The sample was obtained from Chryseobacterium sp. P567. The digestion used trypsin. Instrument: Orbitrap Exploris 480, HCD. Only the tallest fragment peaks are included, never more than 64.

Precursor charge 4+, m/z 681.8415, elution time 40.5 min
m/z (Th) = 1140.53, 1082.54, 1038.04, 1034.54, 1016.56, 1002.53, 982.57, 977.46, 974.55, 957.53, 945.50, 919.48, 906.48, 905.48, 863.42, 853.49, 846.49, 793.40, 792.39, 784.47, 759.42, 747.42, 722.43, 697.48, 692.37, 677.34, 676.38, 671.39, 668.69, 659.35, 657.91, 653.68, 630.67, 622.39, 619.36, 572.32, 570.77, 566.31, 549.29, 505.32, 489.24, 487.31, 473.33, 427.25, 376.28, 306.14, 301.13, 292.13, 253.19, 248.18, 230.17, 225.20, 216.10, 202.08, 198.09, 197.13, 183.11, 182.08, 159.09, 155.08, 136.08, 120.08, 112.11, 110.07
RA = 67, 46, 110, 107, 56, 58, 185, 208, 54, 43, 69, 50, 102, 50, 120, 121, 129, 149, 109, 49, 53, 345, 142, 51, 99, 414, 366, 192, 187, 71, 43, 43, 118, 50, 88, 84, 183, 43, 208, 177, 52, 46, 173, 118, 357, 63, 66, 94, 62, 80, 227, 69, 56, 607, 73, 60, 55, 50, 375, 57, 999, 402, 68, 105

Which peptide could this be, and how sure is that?
[TMT6plex]-FGN[Deamidated]QWNYAATGFYQVAGNEK[TMT6plex], probable

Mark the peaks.
376.28,y1
505.32,y2
619.36,y3
676.38,y4
747.42,y5
846.49,y6
974.55,y7
549.29,b3
677.34,b4
863.42,b5
977.46,b6
1140.53,b7
487.31,y2-H2O
659.35,y4-NH3
957.53,y7-NH3
292.13,internal YQ
301.13,internal WN
306.14,internal YAA
120.08,imm. F
136.08,imm. Y
159.09,imm. W
230.17,tag ion